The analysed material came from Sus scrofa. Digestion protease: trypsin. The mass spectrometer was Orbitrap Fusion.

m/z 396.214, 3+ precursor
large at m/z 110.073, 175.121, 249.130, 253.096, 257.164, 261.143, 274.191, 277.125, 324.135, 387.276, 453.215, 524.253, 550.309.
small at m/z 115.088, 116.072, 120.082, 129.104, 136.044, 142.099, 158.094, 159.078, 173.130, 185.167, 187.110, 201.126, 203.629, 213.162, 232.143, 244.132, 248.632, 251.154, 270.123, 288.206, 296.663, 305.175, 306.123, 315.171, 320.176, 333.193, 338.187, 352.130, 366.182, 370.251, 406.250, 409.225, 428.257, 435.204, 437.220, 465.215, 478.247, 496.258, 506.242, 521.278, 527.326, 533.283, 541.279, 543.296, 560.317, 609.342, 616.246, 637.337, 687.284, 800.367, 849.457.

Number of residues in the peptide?
Number of residues: 10.

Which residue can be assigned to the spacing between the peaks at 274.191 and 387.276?
The spacing of 113.085 matches leucine or isoleucine (L/I), whose residue mass is 113.084.

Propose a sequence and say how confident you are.
SLHDAIM[Dioxidation]IVR [very likely, 90%]

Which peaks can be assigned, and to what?
- 175.121: y1+
- 274.191: y2+
- 387.276: y3+
- 550.309: y4+
- 849.457: y7+
- 201.126: b2+
- 338.187: b3+
- 453.215: b4+
- 524.253: b5+
- 637.337: b6+
- 800.367: b7+
- 158.094: y1-NH3+
- 257.164: y2-NH3+
- 370.251: y3-NH3+
- 533.283: y4-NH3+
- 320.176: b3-H2O+
- 435.204: b4-H2O+
- 506.242: b5-H2O+
- 173.130: a2+
- 496.258: a5+
- 609.342: a6+
- 185.167: int IV-CO
- 213.162: int IV
- 249.130: int IM[Dioxidation]-CO
- 251.154: int LH
- 253.096: int HD
- 277.125: int IM[Dioxidation]
- 324.135: int HDA
- 366.182: int LHD
- 437.220: int LHDA
- 110.073: Imm-H